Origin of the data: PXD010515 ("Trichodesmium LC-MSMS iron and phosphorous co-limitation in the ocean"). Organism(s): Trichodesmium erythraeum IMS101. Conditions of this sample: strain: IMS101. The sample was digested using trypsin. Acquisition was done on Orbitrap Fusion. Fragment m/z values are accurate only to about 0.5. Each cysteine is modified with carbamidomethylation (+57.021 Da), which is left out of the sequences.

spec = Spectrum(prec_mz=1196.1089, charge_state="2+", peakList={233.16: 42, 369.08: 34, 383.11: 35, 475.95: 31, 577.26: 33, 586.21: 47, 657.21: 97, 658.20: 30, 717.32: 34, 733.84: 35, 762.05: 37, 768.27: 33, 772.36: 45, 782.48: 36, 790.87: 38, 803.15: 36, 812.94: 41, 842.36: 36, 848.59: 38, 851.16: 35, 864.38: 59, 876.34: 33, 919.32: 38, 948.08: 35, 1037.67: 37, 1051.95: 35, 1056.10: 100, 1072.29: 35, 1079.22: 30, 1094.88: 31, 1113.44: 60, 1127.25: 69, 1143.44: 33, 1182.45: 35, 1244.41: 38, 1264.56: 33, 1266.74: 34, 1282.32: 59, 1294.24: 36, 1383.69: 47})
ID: AVGFYGSLVNINAYHQPGVEAGK (0.60)
Neutral mass: 2390.203 Da
Fragment annotation: 577.26 [b6-H2O] | 657.21 [y7] | 658.20 [y7+i] | 1383.69 [y13]